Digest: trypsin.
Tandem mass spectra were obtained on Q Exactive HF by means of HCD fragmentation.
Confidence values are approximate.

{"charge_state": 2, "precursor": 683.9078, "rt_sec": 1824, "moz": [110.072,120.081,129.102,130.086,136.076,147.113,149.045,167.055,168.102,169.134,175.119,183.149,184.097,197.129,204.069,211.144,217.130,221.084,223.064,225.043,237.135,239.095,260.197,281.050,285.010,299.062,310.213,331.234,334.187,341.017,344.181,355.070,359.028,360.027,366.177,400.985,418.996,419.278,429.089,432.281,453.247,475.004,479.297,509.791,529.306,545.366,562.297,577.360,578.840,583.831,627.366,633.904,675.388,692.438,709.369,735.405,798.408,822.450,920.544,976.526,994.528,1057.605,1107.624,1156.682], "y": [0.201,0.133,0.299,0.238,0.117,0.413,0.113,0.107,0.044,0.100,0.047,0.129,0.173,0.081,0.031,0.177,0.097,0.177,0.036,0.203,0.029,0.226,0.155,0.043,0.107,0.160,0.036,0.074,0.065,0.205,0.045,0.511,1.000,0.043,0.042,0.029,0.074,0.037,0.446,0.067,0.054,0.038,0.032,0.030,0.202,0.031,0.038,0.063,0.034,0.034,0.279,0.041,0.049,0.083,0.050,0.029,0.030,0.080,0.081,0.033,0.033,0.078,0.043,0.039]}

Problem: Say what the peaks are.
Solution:
* 147.113 = y1
* 260.197 = y2
* 331.234 = y3
* 432.281 = y4
* 545.366 = y5
* 692.438 = y6
* 920.544 = y7
* 1057.605 = y8
* 529.306 = y8(2+)
* 1156.682 = y9
* 578.840 = y9(2+)
* 627.366 = y10(2+)
* 211.144 = b2
* 310.213 = b3
* 675.388 = b5
* 822.450 = b6
* 1107.624 = b9
* 129.102 = y1-H2O
* 130.086 = y1-NH3
* 509.791 = b8-H2O(2+)
* 183.149 = a2
* 334.187 = PVH internal
* 562.297 = PVHK[Succinyl] internal
* 709.369 = PVHK[Succinyl]F internal
* 110.072 = imm. H
* 120.081 = imm. F

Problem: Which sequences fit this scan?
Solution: IPVHK[Succinyl]FITALK
Conf.: confident